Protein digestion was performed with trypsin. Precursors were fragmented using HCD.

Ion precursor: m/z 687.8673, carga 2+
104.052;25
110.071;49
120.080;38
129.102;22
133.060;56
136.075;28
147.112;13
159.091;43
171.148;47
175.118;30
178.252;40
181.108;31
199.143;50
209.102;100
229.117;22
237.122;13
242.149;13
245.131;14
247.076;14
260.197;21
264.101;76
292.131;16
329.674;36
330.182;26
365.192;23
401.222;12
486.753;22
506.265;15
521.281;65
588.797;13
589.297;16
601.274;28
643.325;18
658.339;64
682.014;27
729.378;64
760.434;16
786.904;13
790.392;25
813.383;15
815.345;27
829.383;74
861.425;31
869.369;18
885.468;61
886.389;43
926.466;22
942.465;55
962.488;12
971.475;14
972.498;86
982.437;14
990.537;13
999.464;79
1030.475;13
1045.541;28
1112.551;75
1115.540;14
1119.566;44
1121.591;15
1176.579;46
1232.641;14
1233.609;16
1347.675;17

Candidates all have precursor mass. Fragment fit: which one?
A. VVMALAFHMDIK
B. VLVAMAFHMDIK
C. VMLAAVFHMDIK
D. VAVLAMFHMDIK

Option A. Matched ions (b and y): 13 for A, 7 for B, 6 for C and 6 for D.

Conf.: 0.99
Fragment ions:
mz,ion
104.052,immonium M
110.071,immonium H
120.080,immonium F
129.102,y1-H2O
147.112,y1
171.148,a2
199.143,b2
260.197,y2
330.182,b3
401.222,b4
506.265,y4
588.797,y10^2
589.297,y10^2 13C
643.325,y5
790.392,y6
861.425,y7
1045.541,y9
1115.540,b10
1176.579,y10